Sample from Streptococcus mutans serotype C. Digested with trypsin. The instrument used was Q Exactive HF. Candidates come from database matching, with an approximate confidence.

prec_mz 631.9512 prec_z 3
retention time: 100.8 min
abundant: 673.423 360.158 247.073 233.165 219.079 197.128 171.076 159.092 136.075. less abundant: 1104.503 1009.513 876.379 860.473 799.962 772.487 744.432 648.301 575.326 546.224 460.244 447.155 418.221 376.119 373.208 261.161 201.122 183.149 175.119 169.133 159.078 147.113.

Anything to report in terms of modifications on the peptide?
No, none.

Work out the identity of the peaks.
y1+ (147.11), a2+ (219.08), b2+ (247.07), int(MLD) (360.16), y3+ (373.21), b3+ (376.12), b4+ (447.16), y4+ (460.24), b5+ (546.22), y6+ (648.30), y8+ (876.38), y10+ (1104.50)

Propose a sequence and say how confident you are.
DMEAVMLDINNGMSPEK (99%)

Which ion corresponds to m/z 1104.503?
The signal at m/z 1104.503 is annotated y10+: the last 10 residues (DINNGMSPEK), charge 1+.

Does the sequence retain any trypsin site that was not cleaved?
None were missed.